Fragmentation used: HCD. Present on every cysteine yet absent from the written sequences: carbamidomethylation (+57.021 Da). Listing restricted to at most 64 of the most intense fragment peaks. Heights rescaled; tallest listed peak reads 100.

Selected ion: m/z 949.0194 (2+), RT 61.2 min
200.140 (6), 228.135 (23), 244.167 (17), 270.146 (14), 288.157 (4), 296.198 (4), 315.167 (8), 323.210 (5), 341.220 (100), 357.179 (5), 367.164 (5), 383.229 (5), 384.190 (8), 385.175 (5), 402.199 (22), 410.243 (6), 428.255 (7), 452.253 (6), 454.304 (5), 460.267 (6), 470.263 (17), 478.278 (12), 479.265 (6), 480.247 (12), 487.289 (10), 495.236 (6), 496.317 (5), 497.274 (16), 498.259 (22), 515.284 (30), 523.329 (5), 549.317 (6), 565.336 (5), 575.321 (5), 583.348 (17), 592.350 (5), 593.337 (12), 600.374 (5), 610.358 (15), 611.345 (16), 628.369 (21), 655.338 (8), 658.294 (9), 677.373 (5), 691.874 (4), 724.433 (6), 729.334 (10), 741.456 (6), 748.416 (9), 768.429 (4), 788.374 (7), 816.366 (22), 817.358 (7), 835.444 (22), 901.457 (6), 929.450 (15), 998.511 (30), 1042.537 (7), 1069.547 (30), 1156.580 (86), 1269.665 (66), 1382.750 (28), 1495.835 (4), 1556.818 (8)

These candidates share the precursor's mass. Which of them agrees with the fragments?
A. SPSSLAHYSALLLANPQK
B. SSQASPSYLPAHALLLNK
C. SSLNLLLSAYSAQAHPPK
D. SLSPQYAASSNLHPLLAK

C. b and y ions matched to peaks: 0 for A, 0 for B, 20 for C and 2 for D.

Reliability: confident
Peak annotations: 341.220 = y3; 1156.580 = y11; 1269.665 = y12; 998.511 = y9; 1069.547 = y10; 515.284 = b5; 1382.750 = y13; 228.135 = internal LN; 498.259 = b5-NH3; 402.199 = b4; 835.444 = y8; 628.369 = b6; 244.167 = y2; 611.345 = b6-NH3; 497.274 = b5-H2O; 610.358 = b6-H2O; 270.146 = b3-H2O; 478.278 = y4; 487.289 = a5; 748.416 = y7; 315.167 = internal SLN; 384.190 = b4-H2O; 1556.818 = b15; 428.255 = internal SLNL; 724.433 = b7-NH3; 200.140 = internal LN-CO; 549.317 = y5; 741.456 = b7; 460.267 = y4-H2O; 677.373 = y6; 454.304 = internal LNLL; 600.374 = a6; 323.210 = y3-H2O; 385.175 = b4-NH3; 288.157 = b3; 691.874 = y13^2; 1495.835 = y14